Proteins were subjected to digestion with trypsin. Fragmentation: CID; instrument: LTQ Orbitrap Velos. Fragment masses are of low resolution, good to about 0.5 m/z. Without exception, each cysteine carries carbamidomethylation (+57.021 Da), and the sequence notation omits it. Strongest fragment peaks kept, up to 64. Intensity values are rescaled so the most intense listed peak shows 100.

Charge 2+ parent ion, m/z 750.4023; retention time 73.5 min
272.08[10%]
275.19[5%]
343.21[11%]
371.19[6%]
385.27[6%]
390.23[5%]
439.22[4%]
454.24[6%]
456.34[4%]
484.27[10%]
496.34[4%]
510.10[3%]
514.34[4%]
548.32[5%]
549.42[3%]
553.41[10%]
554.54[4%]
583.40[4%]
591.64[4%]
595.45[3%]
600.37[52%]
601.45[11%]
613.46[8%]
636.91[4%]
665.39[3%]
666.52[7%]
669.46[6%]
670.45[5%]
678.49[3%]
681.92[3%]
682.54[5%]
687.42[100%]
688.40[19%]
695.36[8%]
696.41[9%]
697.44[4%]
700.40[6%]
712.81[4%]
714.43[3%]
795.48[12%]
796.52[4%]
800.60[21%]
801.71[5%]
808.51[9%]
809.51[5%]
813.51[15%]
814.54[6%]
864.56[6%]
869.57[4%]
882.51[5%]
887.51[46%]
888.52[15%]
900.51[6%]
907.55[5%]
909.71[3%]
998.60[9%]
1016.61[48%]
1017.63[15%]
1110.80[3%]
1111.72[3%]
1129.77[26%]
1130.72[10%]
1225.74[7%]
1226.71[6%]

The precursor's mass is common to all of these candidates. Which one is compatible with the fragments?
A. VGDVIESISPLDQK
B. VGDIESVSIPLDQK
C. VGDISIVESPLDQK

Option A. Count of matched b and y ions: 17 for A, 12 for B and 12 for C.

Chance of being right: 0.99
Fragment assignments:
  687.42 y6
  600.37 y5
  1016.61 y9
  887.51 y8
  1129.77 y10
  800.60 y7
  688.40 y6+i
  813.51 b8
  1017.63 y9+i
  888.52 y8+i
  795.48 b8-18
  343.21 a4
  601.45 y5+i
  272.08 b3
  484.27 b5
  1130.72 y10+i
  998.60 y9-18
  613.46 b6
  1225.74 b12
  900.51 b9
  371.19 b4
  1226.71 b12+i
  700.40 b7
  669.46 y6-18
  814.54 b8+i
  682.54 b7-18
  882.51 b9-18
  275.19 y2
  390.23 y3
  801.71 y7+i
  869.57 y8-18
  583.40 y5-17
  796.52 b8-18+i
  456.34 a5
  1110.80 b11
  595.45 b6-18